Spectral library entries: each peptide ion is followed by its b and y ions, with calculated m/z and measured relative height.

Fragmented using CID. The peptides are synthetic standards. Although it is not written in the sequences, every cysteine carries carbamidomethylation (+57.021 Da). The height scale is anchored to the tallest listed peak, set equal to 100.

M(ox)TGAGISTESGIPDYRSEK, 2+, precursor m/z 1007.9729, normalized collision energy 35
306.112 1 [b3]
363.187 2 [y3]
377.149 1 [b4]
434.170 1 [b5]
519.289 6 [y4]
547.254 2 [b6]
576.288 1 [y10++]
634.286 2 [b7]
682.352 75 [y5]
691.333 1 [y12++]
734.849 1 [y13++]
735.334 3 [b8]
791.391 2 [y14++]
797.379 4 [y6]
819.902 3 [y15++]
826.883 2 [b16++]
864.377 5 [b9]
870.399 2 [b17++]
894.432 100 [y7]
934.455 8 [y18++]
934.920 8 [b18++]
951.409 5 [b10]
1064.537 9 [y9]
1121.514 16 [b12]
1151.569 19 [y10]
1218.567 1 [b13]
1280.612 3 [y11]
1333.594 9 [b14]
1381.659 5 [y12]
1468.691 13 [y13]
1496.657 1 [b15]
1581.776 1 [y14]
1638.797 3 [y15]
1652.758 1 [b16]
1709.834 1 [y16]
1739.791 1 [b17]
1766.856 1 [y17]
1867.903 1 [y18]

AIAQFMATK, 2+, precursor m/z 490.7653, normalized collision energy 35
147.113 5 [y1]
185.128 25 [b2]
248.160 5 [y2]
256.166 8 [b3]
299.157 1 [y5++]
319.198 9 [y3]
363.186 2 [y6++]
384.224 8 [b4]
398.705 24 [y7++]
450.238 9 [y4]
455.247 7 [y8++]
531.293 5 [b5]
597.307 16 [y5]
662.333 10 [b6]
725.365 17 [y6]
733.370 5 [b7]
796.402 100 [y7]
834.418 10 [b8]
909.486 1 [y8]

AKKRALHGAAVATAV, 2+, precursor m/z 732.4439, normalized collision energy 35
361.208 1 [y4]
467.291 1 [b9++]
484.335 2 [b4]
502.809 5 [b10++]
531.314 2 [y6]
552.343 44 [b11++]
587.862 45 [b12++]
602.351 1 [y7]
632.878 5 [y13++]
638.386 51 [b13++]
668.457 11 [b6]
673.904 100 [b14++]
696.925 1 [y14++]
796.431 5 [y9]
805.516 17 [b7]
862.537 3 [b8]
933.574 9 [b9]
980.552 1 [y11]
1004.611 9 [b10]
1103.680 5 [b11]
1136.653 1 [y12]
1174.717 4 [b12]

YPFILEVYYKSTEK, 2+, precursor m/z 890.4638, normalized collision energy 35
261.123 3 [b2]
276.155 1 [y2]
377.203 4 [y3]
408.192 20 [b3]
464.235 23 [y4]
509.266 1 [y8++]
521.276 18 [b4]
573.787 3 [y9++]
592.330 14 [y5]
630.330 6 [y10++]
634.360 15 [b5]
658.850 1 [b10++]
686.872 9 [y11++]
702.366 2 [b11++]
752.890 2 [b12++]
755.393 54 [y6]
760.406 27 [y12++]
763.403 24 [b6]
808.932 58 [y13++]
817.411 8 [b13++]
862.471 36 [b7]
918.457 63 [y7]
1017.525 54 [y8]
1025.534 18 [b8]
1146.568 85 [y9]
1188.598 15 [b9]
1259.652 100 [y10]
1316.693 11 [b10]
1372.736 24 [y11]
1403.725 4 [b11]
1504.772 2 [b12]
1519.804 19 [y12]
1616.857 3 [y13]
1633.815 8 [b13]

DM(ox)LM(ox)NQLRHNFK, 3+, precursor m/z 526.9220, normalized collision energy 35
147.113 1 [y1]
147.594 1 [y2++]
204.616 1 [y3++]
263.070 11 [b2]
294.181 1 [y2]
351.196 2 [y5++]
376.154 3 [b3]
408.224 4 [y3]
471.767 4 [y7++]
517.742 26 [b8++]
545.283 1 [y4]
586.271 2 [b9++]
602.306 23 [y9++]
637.232 1 [b5]
643.292 3 [b10++]
658.848 100 [y10++]
701.384 1 [y5]
716.827 3 [b11++]
732.366 1 [y11++]
765.291 2 [b6]
814.468 1 [y6]
878.375 1 [b7]
942.527 1 [y7]
1034.476 1 [b8]
1056.570 1 [y8]
1171.535 1 [b9]
1203.605 1 [y9]